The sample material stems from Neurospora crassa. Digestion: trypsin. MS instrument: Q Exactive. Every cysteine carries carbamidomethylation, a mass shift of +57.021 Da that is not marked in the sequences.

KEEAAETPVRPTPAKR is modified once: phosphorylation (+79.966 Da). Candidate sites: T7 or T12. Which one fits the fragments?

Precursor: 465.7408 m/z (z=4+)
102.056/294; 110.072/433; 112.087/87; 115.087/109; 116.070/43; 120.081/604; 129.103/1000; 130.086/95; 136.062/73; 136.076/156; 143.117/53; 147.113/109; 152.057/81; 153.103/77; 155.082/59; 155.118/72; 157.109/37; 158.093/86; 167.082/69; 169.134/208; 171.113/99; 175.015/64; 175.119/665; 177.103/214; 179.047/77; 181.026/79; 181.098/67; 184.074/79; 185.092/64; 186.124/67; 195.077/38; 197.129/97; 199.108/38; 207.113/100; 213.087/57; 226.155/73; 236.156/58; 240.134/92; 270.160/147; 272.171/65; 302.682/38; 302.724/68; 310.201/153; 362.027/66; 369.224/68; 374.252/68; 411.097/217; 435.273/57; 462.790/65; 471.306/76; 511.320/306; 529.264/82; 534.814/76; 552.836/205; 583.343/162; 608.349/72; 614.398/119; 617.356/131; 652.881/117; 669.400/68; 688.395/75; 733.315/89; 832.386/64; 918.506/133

T7 bears the modification, and the peptide is KEEAAET(+79.97)PVRPTPAKR. The observation of y8^2 at 462.790, y9^2 at 511.320 and y6 at 669.400 is consistent with T7 and inconsistent with T12.

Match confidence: confident
Interpreted peaks:
mz,ion
102.056,E immonium
112.087,R-NH3 immonium
157.109,y1-H2O
158.093,y1-NH3
175.119,y1
185.092,b3-H2O^2
236.156,y4^2
240.134,b2-H2O
374.252,y3
462.790,y8^2
471.306,y4
511.320,y9^2
529.264,b5
552.836,y10-H3PO4^2
617.356,y11-H3PO4^2
652.881,y12-H3PO4^2
669.400,y6
688.395,y13-H3PO4^2